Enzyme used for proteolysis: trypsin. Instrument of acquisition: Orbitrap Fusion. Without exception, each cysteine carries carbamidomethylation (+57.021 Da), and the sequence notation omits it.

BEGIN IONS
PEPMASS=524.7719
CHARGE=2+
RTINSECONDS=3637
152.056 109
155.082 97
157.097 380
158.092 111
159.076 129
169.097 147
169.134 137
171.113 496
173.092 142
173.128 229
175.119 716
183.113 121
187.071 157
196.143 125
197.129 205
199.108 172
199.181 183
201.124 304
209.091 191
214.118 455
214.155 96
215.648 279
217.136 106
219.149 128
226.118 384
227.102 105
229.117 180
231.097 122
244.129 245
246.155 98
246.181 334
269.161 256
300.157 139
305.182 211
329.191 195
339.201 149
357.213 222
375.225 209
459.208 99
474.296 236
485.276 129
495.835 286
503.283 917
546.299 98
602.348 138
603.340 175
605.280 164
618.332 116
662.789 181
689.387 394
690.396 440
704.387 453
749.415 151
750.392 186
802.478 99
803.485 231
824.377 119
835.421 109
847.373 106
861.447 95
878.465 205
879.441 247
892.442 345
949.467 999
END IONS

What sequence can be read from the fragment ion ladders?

The precursor is at m/z 524.7719, its charge is 2+, and its neutral mass is 1047.529 Da.

The y series goes from the C-terminus, and its starting value is water plus a proton (19.018):
y2 246.181: +227.163 = a gap, perhaps K + V
y3 375.225: +129.044 = E
y4 474.296: +99.071 = V
y5 603.340: +129.044 = E
y6 704.387: +101.047 = T
y7 835.421: +131.034 = M
y8 892.442: +57.021 = G
y9 949.467: +57.025 = G
MH+ - last y ion: 99.07 = V

b ladder from the N-terminus, baseline proton = 1.007:
b ion 157.097: +156.090 = a gap, perhaps R, or G + V
b ion 214.118: +57.021 = G

Together the steps give VGGMTEVE{227.163}, with each open stretch written as its mass.

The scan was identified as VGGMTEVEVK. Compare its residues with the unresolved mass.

227.163 = VK (calculated 227.163)
Whole peptide: calculated 1047.527 Da, measured 1047.529.

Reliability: secure
What each peak is: 157.097 b2, 214.118 b3, 246.181 y2, 357.213 y3-H2O, 375.225 y3, 459.208 int. TEVE, 474.296 y4, 603.340 y5, 704.387 y6, 835.421 y7, 892.442 y8, 949.467 y9